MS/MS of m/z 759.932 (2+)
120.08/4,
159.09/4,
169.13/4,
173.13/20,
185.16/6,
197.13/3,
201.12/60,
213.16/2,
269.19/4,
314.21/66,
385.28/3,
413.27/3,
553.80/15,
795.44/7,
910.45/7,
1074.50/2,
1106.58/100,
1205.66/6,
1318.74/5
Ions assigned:
  795.44 y7
  1106.58 y10 +PVD
  553.80 y10++
  1205.66 y11 +V
  1318.74 y12 +L
  201.12 b2 +TV
  314.21 b3 +L
  413.27 b4 +V
  173.13 a2
  385.28 a4
  169.13 int(VP-CO)
  185.16 int(VL-CO)
  197.13 int(VP)
  213.16 int(VL)
  120.08 Imm-F
Best match: TVLVPVDFSSVSLR
P(correct): 90%
Mods: none
Elemental formula: C69H115N17O21
Calculated mass: 1517.8453 Da
Backbone bonds with an ion: 4 of 13
Observed mass: 1517.849 Da
Order taken from the database: T1-V2, P5-D7, F8-R14

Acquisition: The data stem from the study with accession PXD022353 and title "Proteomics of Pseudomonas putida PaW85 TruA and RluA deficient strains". Sample: Pseudomonas putida KT2440. Recorded for this sample: strain: PaW85 (KT2440 isogenic); material: whole cells; genotype: truA deletion; medium: M9 glucose + casamino acids; time: mid-log phase. Enzyme: trypsin. Acquired on LTQ Orbitrap XL.